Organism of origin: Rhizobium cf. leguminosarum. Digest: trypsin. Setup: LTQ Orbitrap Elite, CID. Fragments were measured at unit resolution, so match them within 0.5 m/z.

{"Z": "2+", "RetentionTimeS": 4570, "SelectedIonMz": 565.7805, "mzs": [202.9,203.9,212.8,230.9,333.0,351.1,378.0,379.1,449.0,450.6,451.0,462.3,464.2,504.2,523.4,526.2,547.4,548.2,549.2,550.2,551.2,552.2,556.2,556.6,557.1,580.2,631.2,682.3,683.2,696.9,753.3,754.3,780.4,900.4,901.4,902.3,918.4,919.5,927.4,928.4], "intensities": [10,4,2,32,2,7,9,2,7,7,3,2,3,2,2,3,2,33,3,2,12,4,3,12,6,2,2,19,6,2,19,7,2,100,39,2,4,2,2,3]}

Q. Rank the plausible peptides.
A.
* TEFAMSLFGK - 0.99

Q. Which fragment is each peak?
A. 351.1 -> y3 | 464.2 -> y4 | 551.2 -> y5 | 682.3 -> y6 | 753.3 -> y7 | 900.4 -> y8 | 450.6 -> y8^2+ | 230.9 -> b2 | 378.0 -> b3 | 449.0 -> b4 | 580.2 -> b5 | 780.4 -> b7 | 927.4 -> b8 | 202.9 -> a2 | 556.6 -> p-H2O^2+ | 379.1 -> b3 isotope | 683.2 -> y6 isotope | 754.3 -> y7 isotope | 901.4 -> y8 isotope

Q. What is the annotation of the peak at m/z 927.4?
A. The ion b8 accounts for m/z 927.4: the first 8 residues (TEFAMSLF), charge 1+.